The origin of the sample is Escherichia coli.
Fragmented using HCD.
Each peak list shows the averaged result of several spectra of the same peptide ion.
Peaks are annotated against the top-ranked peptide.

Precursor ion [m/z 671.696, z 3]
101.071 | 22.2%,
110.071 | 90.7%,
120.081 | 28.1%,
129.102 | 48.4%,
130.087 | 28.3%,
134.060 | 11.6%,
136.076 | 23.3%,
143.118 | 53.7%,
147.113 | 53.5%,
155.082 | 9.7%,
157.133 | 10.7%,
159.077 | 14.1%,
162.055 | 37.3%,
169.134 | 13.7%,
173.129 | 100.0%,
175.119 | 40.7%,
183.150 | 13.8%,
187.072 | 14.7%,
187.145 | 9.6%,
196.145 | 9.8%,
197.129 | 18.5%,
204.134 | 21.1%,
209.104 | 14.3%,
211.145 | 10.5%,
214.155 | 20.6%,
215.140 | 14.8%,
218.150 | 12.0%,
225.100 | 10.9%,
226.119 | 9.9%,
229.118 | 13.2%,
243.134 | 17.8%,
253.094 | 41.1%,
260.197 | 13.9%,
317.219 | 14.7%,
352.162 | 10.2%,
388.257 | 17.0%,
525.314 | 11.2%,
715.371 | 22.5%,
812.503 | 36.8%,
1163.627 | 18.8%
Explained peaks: y1 (147.113) | y2 (204.134) | y3 (317.219) | y4 (388.257) | y5 (525.314) | y1-H2O (129.102) | y1-NH3 (130.087) | a2 (143.118) | Imm-Q (101.071) | Imm-H (110.071)
Hits:
  VAVTGAGQSPALDVTVHAIGK with a sodium ion in place of a proton (+21.982 Da) (unlocalised) [0.90]